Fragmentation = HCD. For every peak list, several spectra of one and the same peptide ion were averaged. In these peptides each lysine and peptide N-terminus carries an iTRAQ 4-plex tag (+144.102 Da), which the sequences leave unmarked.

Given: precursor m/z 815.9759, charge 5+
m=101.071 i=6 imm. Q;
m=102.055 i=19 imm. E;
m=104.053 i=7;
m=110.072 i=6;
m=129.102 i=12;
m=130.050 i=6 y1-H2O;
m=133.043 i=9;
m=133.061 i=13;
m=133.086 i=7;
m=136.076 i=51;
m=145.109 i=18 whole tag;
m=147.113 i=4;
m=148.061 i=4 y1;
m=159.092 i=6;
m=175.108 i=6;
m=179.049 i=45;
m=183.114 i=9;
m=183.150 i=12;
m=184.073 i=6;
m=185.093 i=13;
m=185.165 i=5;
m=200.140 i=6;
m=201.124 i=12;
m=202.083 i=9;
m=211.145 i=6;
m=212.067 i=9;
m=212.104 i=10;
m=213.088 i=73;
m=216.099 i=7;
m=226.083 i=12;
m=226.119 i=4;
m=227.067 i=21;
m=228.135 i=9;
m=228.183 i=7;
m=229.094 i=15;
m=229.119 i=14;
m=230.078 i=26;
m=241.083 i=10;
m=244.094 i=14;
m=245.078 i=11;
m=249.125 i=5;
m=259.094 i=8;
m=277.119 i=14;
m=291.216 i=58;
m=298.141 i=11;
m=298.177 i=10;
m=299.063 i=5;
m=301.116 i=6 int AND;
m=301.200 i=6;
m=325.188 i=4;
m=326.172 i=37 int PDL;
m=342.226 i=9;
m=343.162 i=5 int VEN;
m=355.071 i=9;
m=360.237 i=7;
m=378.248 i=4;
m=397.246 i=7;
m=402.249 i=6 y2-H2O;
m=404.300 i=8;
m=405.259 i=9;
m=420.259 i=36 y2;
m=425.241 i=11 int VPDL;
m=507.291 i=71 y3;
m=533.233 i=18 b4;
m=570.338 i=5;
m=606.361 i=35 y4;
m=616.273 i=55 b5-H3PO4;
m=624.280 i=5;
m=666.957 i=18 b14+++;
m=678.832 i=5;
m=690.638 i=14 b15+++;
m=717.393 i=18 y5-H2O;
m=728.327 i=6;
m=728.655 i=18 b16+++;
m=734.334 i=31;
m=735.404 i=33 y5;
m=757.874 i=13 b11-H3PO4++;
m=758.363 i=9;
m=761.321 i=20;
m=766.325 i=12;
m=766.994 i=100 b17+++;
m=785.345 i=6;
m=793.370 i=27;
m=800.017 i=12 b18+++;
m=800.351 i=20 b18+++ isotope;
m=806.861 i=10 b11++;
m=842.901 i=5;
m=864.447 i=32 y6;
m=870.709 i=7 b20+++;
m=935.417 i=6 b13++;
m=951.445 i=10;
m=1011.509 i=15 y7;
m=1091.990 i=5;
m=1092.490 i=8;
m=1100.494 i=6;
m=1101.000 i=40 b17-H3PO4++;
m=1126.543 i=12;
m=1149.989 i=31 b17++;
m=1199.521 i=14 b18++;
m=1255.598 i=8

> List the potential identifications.
1. ESGDT(ph)PKREEDEQEANDVPDLVENFEEVSKE | high, 98%

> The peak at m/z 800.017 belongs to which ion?
At m/z 800.017: b18+++, corresponding to the first 18 residues (ESGDTPKREEDEQEANDV), charge 3+.

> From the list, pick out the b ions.
b4, b11, b13, b14, b15, b16, b17, b18 and b20.

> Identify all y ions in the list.
y1, y2, y3, y4, y5, y6 and y7.